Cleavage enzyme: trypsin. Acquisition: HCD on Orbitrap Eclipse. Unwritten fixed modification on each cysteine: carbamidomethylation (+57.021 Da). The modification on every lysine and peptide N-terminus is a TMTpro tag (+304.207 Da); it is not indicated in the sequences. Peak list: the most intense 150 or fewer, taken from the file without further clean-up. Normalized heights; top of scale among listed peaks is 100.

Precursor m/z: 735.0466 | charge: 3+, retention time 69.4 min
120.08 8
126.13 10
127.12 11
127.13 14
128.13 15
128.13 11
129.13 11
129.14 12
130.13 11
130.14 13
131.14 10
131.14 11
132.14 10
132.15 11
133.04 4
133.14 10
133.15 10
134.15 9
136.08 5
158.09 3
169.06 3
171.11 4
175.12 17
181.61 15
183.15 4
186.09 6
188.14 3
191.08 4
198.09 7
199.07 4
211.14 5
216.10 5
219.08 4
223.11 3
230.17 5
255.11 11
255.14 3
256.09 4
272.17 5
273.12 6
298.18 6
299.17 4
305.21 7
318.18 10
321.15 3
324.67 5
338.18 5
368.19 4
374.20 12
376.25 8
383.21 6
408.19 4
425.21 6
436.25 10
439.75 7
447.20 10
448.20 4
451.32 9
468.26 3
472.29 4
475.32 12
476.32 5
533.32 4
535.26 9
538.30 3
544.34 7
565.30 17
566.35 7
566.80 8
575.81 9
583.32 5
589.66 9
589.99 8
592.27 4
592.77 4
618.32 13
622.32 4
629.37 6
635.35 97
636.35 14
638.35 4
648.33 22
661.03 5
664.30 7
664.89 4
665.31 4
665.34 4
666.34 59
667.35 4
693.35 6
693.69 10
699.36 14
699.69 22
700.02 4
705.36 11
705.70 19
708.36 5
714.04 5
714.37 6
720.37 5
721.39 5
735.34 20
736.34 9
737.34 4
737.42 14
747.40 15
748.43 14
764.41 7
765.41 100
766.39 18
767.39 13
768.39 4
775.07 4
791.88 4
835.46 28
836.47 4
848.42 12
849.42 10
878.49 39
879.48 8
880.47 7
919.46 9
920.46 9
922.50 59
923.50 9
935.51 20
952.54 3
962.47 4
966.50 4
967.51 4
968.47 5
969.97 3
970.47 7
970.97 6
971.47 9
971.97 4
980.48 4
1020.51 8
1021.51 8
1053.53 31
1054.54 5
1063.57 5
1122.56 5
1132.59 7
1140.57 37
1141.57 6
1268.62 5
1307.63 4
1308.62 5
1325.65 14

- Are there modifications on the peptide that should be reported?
  No, there is none to report.

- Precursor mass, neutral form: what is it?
  Take the m/z, subtract 1.00728, multiply what remains by 3, and you get 2202.118 Da.

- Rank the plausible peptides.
  METVLGQSMSSLPLSYR
Certainty: 90%

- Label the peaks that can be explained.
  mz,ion
126.13,reporter
127.12,reporter
127.13,reporter
128.13,reporter
128.13,reporter
129.13,reporter
129.14,reporter
130.13,reporter
130.14,reporter
131.14,reporter
131.14,reporter
132.14,reporter
132.15,reporter
133.14,reporter
133.15,reporter
134.15,reporter
136.08,imm Y
158.09,y1-17
171.11,int LG
175.12,y1
183.15,int LP-28
186.09,int GQ
191.08,int SM-28
198.09,int QS-18
211.14,int LP
216.10,int QS
219.08,int SM
255.11,int GQS-18
273.12,int GQS
298.18,int SLP
299.17,int LGQ
305.21,cleaved tag
318.18,y5(2+)
321.15,y2-17
338.18,y2
408.19,y3-17
425.21,y3
436.25,b1
538.30,y4
565.30,b2
618.32,y5-17
635.35,y5
636.35,y5+i
638.35,a3
648.33,b3-18
666.34,b3
667.35,b3+i
737.42,a4
747.40,b4-18
748.43,y6
765.41,b4
835.46,y7
836.47,y7+i
878.49,b5
922.50,y8
923.50,y8+i
935.51,b6
1053.53,y9
1054.54,y9+i
1063.57,b7
1122.56,y10-18
1132.59,b8-18
1140.57,y10
1141.57,y10+i
1268.62,y11
1307.63,y12-18
1308.62,y12-17
1325.65,y12